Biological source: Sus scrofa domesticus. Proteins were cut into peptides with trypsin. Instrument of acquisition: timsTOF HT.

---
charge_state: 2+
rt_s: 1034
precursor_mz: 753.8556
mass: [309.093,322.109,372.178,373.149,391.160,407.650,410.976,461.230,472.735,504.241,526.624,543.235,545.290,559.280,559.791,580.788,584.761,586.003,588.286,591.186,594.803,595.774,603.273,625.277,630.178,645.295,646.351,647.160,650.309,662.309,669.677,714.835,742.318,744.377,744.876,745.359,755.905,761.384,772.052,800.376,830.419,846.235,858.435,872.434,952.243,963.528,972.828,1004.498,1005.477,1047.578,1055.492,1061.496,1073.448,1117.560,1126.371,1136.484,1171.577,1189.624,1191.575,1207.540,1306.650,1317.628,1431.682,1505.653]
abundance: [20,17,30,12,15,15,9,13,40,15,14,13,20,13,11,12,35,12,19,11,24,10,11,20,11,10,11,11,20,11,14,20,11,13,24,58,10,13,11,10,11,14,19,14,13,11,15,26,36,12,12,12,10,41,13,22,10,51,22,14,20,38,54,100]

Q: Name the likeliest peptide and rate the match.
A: AEVQDKGEFLAEGGG (99%)

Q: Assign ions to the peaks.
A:
b14	1431.68
b10	1117.56
b12	1317.63
b11²⁺	594.80
y7	650.31
y13	1306.65
y12	1207.54
b5	543.24
b10²⁺	559.28
y11-H2O	1061.50
y13-NH3²⁺	645.30
y12-NH3²⁺	595.77
b11-NH3	1171.58

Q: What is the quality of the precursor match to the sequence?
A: The mass error is -2.1 ppm, as the calculated m/z is 753.8572.

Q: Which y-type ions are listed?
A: y7, y12 and y13.